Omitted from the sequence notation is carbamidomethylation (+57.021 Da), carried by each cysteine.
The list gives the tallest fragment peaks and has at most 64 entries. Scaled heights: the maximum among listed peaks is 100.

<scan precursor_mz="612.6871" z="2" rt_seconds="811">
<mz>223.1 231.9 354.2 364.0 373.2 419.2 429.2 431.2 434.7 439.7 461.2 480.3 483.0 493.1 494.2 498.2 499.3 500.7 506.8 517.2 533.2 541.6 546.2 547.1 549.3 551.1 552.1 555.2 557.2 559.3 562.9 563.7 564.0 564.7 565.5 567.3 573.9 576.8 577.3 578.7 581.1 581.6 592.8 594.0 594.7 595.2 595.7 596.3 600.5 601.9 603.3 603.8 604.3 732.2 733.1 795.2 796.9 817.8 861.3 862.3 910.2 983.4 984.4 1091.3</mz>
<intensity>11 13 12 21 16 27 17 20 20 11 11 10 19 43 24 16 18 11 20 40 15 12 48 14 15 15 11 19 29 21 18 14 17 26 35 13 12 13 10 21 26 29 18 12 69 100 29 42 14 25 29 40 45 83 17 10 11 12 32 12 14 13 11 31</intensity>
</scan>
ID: DAEDDGEEDDD
Conf.: 99%
Modifications: none
Calculated mass: 1223.3586 Da
Precursor error: +0.9 ppm
Matched intensity: 24%
Backbone bonds with an ion: 5 of 10
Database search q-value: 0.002
Order not shown by the fragments: D1-D4, G6-E7
Peaks accounted for: 364.0 = y3, 431.2 = b4, 493.1 = y4, 546.2 = b5, 547.1 = b5 13C, 603.8 = precursor-H2O(2+), 732.2 = b7, 733.1 = b7 13C, 861.3 = b8, 862.3 = b8 13C, 1091.3 = b10

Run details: The sample originates from Mus musculus. Conditions of this sample: material: retina. The digestion used trypsin. The measurements used Orbitrap Eclipse as the mass spectrometer and CID for fragmentation. MS2 resolution: low (0.5 m/z tolerance).